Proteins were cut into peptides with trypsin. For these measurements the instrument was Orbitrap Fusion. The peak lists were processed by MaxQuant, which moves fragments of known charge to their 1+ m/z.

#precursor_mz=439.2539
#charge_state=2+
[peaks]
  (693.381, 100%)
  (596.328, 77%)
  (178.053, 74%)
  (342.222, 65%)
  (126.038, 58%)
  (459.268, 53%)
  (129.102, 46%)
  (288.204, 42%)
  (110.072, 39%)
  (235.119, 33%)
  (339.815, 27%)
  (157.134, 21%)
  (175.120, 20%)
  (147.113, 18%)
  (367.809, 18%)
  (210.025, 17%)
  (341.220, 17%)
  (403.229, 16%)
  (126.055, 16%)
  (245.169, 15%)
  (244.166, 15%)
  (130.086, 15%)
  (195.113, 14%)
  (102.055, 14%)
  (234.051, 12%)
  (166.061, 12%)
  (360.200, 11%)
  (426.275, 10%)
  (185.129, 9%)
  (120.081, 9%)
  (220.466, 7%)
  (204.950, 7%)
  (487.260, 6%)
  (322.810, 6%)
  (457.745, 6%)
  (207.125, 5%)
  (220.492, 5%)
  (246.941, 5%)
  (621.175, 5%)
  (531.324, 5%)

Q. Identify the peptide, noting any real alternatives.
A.
- IAPHVQGR (prob. 0.98)

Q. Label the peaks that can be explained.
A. 110.072 [immonium H]; 157.134 [a2]; 175.120 [y1]; 185.129 [b2]; 360.200 [y3]; 459.268 [y4]; 596.328 [y5]; 693.381 [y6]

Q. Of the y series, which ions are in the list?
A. y1, y3, y4, y5 and y6.

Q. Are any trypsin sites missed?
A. Zero.

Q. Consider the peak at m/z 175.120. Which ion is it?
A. m/z 175.120 is labelled y1, which refers to the last residue (R), charge 1+.